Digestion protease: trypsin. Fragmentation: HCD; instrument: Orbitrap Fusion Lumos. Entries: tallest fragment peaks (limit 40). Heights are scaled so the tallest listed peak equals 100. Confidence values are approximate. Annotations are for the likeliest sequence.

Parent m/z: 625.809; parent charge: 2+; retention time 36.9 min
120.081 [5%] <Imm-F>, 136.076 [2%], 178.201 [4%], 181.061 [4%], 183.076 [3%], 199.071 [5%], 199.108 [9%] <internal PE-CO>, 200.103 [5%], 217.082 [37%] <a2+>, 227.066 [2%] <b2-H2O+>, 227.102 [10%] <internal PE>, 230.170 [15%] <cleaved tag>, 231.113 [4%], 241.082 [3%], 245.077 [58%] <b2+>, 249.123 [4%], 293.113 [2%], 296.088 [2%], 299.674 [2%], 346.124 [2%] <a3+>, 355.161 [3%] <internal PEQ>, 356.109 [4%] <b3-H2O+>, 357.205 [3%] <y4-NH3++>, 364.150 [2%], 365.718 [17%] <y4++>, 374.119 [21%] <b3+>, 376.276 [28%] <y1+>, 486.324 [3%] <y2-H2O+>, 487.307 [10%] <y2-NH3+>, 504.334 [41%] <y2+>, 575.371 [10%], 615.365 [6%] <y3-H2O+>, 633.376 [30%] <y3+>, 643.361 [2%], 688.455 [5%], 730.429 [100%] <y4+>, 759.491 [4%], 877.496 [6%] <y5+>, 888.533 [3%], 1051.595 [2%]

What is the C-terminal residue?
The residue is lysine (K).

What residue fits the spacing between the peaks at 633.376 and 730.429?
Subtraction gives 97.053, which matches the residue mass of proline (P) (97.053).

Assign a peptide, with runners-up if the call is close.
DEEFPEQK[TMT6plex] (prob. 99%)

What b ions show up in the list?
b2 and b3.

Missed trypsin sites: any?
The peptide contains none.